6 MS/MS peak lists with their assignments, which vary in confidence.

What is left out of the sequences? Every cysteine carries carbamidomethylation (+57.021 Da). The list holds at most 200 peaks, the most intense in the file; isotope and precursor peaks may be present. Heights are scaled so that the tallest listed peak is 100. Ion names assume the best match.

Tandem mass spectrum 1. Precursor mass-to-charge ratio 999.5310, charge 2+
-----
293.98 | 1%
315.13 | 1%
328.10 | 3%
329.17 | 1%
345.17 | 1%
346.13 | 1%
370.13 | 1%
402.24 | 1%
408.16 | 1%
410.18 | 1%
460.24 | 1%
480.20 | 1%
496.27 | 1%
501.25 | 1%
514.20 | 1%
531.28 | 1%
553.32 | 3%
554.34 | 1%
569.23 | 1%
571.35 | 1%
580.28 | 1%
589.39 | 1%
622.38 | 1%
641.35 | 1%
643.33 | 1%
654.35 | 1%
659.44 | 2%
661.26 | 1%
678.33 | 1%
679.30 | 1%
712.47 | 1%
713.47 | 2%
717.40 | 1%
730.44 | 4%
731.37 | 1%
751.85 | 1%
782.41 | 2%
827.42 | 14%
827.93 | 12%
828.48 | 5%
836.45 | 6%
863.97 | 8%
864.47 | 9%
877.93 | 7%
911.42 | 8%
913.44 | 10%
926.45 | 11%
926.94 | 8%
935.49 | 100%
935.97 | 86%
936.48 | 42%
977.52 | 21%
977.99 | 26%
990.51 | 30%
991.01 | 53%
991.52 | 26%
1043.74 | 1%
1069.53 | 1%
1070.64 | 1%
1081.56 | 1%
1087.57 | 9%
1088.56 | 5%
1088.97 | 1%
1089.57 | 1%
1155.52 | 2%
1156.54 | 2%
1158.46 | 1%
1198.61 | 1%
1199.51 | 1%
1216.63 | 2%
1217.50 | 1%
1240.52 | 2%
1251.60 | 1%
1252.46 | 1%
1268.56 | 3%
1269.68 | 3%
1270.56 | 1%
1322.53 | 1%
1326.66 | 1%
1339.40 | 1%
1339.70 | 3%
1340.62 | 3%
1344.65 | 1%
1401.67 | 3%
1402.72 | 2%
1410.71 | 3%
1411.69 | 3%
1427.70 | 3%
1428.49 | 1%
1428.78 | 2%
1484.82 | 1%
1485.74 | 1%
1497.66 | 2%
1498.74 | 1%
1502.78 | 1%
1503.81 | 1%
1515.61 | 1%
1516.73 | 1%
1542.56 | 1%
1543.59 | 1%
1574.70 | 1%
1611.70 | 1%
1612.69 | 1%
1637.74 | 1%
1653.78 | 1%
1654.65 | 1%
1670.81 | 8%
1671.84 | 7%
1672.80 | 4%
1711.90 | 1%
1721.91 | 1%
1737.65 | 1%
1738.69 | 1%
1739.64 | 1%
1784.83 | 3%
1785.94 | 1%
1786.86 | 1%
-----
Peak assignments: 730.44: y7, 1087.57: y10, 1216.63: y11, 1401.67: y13, 1670.81: y16, 1784.83: y17, 782.41: b8, 911.42: b9, 1155.52: b11, 1268.56: b12, 1339.70: b13, 1410.71: b14, 877.93: b17²⁺, 926.45: b18²⁺, 1240.52: a12, 990.51: p-H2O²⁺, 731.37: y7 13C, 1088.56: y10 13C, 1156.54: b11 13C, 1217.50: y11 13C, 1269.68: b12 13C, 1340.62: b13 13C, 1402.72: y13 13C, 1411.69: b14 13C, 1671.84: y16 13C, 1785.94: y17 13C
Candidate: GRNPATGQEIMIAASRTPK (0.99)
Modified residues: none; Chemical formula: C83H144N28O27S; Intensity explained: 20%; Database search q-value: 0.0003; Protein: DNA-binding protein HU (BAE27_06535, A0A1E7YVE8); Organism: Acidithiobacillus caldus

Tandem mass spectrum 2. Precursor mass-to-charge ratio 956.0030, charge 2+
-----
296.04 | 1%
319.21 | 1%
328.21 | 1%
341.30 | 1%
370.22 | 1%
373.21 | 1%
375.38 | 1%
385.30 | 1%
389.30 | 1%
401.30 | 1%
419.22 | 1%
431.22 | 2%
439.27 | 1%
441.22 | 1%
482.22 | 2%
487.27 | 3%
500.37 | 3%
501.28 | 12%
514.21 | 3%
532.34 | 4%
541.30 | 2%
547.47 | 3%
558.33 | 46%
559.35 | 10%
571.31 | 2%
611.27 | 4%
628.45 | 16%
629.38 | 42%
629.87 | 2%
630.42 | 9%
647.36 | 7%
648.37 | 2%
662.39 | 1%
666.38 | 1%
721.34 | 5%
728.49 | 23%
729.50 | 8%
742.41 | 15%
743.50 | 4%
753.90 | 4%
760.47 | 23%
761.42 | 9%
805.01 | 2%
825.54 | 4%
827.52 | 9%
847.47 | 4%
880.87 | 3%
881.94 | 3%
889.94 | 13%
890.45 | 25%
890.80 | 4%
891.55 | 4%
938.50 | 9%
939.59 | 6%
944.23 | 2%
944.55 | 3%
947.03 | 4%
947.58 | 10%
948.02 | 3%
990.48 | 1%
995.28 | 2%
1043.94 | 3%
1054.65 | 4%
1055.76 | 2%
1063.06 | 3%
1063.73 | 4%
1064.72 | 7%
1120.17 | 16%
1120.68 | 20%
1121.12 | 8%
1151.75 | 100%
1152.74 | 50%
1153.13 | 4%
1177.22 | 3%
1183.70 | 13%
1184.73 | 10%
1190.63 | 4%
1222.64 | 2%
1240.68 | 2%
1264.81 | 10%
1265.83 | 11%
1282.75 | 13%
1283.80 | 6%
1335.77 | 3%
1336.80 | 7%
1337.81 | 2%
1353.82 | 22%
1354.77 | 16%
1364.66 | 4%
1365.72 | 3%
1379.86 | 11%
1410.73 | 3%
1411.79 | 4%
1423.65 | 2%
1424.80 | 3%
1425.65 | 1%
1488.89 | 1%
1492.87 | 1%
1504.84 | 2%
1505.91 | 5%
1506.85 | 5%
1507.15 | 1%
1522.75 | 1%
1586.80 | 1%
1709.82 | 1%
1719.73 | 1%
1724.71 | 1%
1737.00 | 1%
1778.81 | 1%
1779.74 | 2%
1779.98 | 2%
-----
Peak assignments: 501.28: y4, 558.33: y5, 629.38: y6, 728.49: y7, 827.52: y8, 1054.65: y10, 1151.75: y11, 1264.81: y12, 1379.86: y13, 1779.98: y17, 890.45: y17²⁺, 532.34: b5, 647.36: b6, 760.47: b7, 1183.70: b11, 1282.75: b12, 1353.82: b13, 1410.73: b14, 1737.00: b17, 541.30: y5-NH3, 514.21: b5-H2O, 742.41: b7-H2O, 938.50: b9-H2O, 1265.83: b12-NH3, 1335.77: b13-H2O, 1336.80: b13-NH3, 947.03: p-H2O²⁺, 559.35: y5 13C, 648.37: b6 13C, 729.50: y7 13C, 743.50: b7-H2O 13C, 761.42: b7 13C, 939.59: b9-H2O 13C, 1055.76: y10 13C, 1152.74: y11 13C, 1184.73: b11 13C, 1283.80: b12 13C, 1337.81: b13-NH3 13C, 1354.77: b13 13C
Candidate: MATDLDLPVQVVAGPTQR (0.99)
Modified residues: none; Chemical formula: C82H139N23O27S; Intensity explained: 70%; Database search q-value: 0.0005; Protein: Pantothenate synthetase (panC, A0A1E7YT44); Organism: Acidithiobacillus caldus

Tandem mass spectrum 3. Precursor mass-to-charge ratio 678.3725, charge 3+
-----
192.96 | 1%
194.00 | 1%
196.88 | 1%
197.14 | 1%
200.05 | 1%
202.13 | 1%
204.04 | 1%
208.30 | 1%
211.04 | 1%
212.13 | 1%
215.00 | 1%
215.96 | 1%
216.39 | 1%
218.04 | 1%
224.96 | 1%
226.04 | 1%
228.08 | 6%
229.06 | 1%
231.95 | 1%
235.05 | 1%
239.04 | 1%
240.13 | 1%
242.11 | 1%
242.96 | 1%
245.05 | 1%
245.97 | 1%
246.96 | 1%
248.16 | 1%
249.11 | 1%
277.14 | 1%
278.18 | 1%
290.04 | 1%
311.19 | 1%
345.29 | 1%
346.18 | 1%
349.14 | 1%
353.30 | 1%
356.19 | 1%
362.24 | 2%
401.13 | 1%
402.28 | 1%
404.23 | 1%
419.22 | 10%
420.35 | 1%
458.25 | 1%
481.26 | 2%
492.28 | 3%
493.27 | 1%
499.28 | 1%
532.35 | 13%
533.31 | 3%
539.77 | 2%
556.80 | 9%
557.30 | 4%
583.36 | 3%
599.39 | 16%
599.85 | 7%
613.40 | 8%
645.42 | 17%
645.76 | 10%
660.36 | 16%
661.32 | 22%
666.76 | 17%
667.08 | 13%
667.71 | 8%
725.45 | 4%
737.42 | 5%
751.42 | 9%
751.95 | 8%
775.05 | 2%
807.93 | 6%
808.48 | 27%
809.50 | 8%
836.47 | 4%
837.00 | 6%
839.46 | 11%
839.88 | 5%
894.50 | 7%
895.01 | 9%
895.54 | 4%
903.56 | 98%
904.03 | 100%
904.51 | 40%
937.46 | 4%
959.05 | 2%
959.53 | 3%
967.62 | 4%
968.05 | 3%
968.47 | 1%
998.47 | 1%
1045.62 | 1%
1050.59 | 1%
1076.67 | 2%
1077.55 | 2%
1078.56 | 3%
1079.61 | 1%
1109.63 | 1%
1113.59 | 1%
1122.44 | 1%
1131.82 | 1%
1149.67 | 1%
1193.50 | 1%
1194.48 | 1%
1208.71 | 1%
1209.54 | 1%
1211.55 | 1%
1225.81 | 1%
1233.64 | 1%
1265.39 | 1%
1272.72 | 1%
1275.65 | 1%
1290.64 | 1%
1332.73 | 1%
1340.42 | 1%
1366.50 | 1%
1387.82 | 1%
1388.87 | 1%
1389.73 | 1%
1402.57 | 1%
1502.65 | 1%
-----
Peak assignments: 362.24: y3, 419.22: y4, 532.35: y5, 645.42: y6, 808.48: y7, 660.36: y11²⁺, 775.05: y13²⁺, 839.46: y14²⁺, 903.56: y16²⁺, 967.62: y17²⁺, 645.76: y17³⁺, 228.08: b2, 492.28: b9²⁺, 556.80: b10²⁺, 751.42: b13²⁺, 807.93: b14²⁺, 836.47: b15²⁺, 894.50: y16-H2O²⁺, 420.35: y4 13C, 533.31: y5 13C, 809.50: y7 13C
Candidate: VQGAEQTLREIYLIGNTK (0.99)
Modified residues: none; Chemical formula: C89H149N25O29; Intensity explained: 44%; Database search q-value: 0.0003

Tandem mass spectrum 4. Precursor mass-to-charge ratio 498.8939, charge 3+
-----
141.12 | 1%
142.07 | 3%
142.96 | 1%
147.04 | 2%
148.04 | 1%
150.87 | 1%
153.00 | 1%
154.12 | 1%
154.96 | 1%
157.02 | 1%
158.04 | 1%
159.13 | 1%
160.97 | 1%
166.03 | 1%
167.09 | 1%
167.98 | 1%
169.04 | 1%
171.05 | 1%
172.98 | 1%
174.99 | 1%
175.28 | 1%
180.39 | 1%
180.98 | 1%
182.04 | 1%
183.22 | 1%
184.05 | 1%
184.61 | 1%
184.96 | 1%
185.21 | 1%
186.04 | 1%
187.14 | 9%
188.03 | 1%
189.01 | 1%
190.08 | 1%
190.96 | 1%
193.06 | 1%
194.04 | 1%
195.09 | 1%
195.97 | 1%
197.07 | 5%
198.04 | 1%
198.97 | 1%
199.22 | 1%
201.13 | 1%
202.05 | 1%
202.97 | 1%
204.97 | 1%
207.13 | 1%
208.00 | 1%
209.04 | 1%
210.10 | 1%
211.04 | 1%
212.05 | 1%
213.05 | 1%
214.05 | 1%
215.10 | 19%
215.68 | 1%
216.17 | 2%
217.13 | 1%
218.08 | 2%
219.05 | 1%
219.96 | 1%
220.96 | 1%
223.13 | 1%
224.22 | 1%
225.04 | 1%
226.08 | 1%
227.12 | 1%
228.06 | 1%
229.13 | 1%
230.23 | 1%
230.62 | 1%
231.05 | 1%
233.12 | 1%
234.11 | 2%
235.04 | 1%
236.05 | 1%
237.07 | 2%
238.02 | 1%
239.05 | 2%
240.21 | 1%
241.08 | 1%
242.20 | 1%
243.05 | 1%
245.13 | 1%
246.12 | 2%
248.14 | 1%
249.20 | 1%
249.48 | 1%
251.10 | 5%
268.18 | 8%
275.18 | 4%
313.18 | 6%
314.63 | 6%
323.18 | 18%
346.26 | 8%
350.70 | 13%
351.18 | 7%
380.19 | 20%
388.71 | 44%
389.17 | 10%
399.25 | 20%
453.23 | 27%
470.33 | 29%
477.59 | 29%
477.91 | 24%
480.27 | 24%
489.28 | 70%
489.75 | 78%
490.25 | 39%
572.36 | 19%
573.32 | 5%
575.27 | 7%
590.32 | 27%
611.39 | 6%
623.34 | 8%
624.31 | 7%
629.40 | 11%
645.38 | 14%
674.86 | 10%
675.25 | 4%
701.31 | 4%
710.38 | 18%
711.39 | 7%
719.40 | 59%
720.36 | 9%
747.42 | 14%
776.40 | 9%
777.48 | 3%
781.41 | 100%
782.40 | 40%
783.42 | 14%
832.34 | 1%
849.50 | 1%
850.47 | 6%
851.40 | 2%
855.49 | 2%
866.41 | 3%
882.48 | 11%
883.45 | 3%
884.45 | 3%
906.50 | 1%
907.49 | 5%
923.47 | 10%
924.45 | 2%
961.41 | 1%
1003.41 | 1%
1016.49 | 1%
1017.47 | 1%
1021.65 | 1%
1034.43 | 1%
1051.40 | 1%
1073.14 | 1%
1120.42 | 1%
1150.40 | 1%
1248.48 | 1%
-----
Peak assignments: 218.08: y2, 275.18: y3, 346.26: y4, 590.32: y6, 719.40: y7, 850.47: y8, 907.49: y9, 313.18: b3, 645.38: b6, 323.18: b6²⁺, 776.40: b7, 388.71: b7²⁺, 453.23: b8²⁺, 575.27: b10²⁺, 674.86: b13²⁺, 572.36: y6-H2O, 701.31: y7-H2O, 351.18: y7-H2O²⁺, 197.07: b2-NH3, 720.36: y7 13C, 777.48: b7 13C, 851.40: y8 13C
Candidate: RGVM(+15.99)QGMEDEAGAK (0.80); else RGVMQGM(+15.99)EDEAGAK (0.15)
Protein: Elongation factor G (fusA, A0A1E7YXP9); Organism: Acidithiobacillus caldus

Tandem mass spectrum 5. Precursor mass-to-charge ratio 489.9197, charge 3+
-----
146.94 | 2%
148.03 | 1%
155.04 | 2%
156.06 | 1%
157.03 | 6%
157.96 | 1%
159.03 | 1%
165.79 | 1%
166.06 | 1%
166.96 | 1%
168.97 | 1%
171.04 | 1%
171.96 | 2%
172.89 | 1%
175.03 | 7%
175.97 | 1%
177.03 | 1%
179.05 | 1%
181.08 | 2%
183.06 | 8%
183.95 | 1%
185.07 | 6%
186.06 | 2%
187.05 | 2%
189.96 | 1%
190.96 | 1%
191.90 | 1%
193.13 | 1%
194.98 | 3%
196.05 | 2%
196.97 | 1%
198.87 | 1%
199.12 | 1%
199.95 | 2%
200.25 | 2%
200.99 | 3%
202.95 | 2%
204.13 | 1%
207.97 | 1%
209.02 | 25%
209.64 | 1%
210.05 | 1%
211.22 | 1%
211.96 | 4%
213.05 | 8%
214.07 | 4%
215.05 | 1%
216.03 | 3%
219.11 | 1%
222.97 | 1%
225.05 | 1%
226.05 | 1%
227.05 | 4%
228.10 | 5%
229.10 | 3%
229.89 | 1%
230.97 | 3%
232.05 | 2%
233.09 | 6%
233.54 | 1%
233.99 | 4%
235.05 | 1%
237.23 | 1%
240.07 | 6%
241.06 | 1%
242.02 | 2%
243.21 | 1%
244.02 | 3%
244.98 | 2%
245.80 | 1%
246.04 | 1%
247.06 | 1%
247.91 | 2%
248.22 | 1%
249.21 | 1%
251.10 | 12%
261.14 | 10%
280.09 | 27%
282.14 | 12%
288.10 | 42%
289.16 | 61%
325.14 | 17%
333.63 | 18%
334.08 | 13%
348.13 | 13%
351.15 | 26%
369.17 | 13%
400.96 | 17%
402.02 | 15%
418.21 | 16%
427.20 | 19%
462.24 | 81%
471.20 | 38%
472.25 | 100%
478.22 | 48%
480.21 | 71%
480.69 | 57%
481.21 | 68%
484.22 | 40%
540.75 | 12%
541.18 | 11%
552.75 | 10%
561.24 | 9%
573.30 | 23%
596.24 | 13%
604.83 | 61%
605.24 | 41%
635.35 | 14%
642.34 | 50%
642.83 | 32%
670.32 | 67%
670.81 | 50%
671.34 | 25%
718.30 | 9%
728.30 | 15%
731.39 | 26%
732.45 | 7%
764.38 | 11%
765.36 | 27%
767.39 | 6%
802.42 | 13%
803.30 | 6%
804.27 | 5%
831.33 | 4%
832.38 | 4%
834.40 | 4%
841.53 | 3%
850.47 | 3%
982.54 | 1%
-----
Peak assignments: 573.30: y5, 731.39: y7, 802.42: y8, 670.32: y13²⁺, 333.63: b6²⁺, 369.17: b7²⁺, 561.24: b11²⁺, 183.06: b2-NH3, 484.22: p-H2O³⁺, 732.45: y7 13C, 803.30: y8 13C
Candidate: KALSEHASAPEAEK (0.90)
Modified residues: none; Chemical formula: C62H102N18O23; Intensity explained: 15%; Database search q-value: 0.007; Protein: Chaperone protein DnaK (dnaK, A0A1E7YMD0); Organism: Acidithiobacillus caldus

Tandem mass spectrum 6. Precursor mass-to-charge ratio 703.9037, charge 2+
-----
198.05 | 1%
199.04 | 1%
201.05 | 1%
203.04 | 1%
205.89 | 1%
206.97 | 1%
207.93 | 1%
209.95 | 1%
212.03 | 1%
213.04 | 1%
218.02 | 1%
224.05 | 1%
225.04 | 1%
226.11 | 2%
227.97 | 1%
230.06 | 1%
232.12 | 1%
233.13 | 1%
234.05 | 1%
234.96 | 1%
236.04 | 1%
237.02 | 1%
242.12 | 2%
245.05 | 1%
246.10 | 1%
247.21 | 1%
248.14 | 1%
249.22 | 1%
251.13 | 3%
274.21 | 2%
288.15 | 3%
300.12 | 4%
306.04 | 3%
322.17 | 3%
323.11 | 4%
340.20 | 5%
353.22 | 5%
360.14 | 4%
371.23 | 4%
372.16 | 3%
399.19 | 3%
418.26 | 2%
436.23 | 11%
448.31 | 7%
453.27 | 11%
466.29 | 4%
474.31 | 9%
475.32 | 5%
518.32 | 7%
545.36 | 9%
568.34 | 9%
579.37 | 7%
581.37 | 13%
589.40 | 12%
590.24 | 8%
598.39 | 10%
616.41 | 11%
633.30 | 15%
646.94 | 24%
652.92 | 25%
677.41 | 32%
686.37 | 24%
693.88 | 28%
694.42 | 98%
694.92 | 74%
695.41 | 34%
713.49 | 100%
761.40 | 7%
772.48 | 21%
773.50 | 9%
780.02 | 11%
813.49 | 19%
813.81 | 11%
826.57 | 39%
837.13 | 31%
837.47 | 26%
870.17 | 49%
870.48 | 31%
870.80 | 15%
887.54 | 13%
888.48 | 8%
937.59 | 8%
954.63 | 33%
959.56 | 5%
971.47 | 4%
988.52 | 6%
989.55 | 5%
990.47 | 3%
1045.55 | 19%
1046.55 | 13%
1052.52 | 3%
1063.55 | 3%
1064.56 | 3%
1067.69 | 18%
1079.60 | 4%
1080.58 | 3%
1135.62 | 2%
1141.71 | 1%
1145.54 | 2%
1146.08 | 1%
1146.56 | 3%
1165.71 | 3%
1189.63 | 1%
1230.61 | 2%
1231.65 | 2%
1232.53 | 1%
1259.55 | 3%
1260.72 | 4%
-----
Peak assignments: 448.31: y4, 616.41: y6, 713.49: y7, 826.57: y8, 954.63: y9, 1067.69: y10, 646.94: y12²⁺, 340.20: b3, 453.27: b4, 581.37: b5, 694.42: b6, 959.56: b9, 1260.72: b12, 937.59: y9-NH3, 589.40: y11-H2O²⁺, 322.17: b3-H2O, 323.11: b3-NH3, 436.23: b4-NH3, 677.41: b6-NH3, 870.48: b8-H2O, 598.39: y6-H2O or y11²⁺, 694.92: p-H2O²⁺
Candidate: NPQLQLPPASLTK (0.99)
Modified residues: none; Chemical formula: C63H107N17O19; Intensity explained: 51%; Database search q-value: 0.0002; Protein: serine-type D-Ala-D-Ala carboxypeptidase (BAE27_11605, A0A1E7YKR7); Organism: Acidithiobacillus caldus

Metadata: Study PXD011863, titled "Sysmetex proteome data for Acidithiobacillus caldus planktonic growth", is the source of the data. Organism of origin: Acidithiobacillus caldus. Part of a biomining project studying planktonic and mineral-attached (biofilm) cells of acidophilic bacteria during chalcopyrite bioleaching, alone or in combinations and inoculation orders. This dataset holds proteomes of planktonic Acidithiobacillus caldus cells. Proteins were proteolysed with trypsin. Instrument = LTQ Orbitrap Elite. Low-resolution MS/MS; allow 0.5 m/z on fragment masses.